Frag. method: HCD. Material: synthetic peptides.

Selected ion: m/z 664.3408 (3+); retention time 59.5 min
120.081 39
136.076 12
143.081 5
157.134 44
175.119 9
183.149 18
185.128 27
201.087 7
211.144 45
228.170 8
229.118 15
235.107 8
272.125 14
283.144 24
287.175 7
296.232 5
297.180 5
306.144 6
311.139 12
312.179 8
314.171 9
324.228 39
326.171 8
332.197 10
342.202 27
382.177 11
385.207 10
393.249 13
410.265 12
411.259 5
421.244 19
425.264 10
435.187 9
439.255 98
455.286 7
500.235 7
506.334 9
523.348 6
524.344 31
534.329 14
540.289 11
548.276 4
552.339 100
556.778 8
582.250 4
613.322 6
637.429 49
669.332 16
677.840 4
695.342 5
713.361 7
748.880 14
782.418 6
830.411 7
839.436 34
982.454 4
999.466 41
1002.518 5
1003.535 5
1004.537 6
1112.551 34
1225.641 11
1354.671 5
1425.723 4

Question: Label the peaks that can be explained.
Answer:
ion	m/z
y1+ +R	175.119
y2+ +H	312.179
y3+ +L	425.264
y4+ +D	540.289
y5+ +E	669.332
y6+ +L	782.418
y7+ +G	839.436
y8+ +C(cam)	999.466
y8++	500.235
y9+ +L	1112.551
y9++	556.778
y10+ +I	1225.641
y10++	613.322
y11+ +E	1354.671
y11++	677.840
y12+ +A	1425.723
y12++	713.361
y13++ +A	748.880
y14++ +Y	830.411
b2+ +AL	185.128
b3+ +F	332.197
a2+	157.134
internal-AAE	272.125
internal-YAA	306.144
internal-AEI	314.171
internal-FYA	382.177
internal-AAEI	385.207
internal-YAAE	435.187
F immonium	120.081
Y immonium	136.076

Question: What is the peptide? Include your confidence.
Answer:
1. ALFYAAEILC(cam)GLEDLHR [confident, 99%]

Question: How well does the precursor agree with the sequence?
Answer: The expected m/z is 664.3400, making the error +1.2 ppm.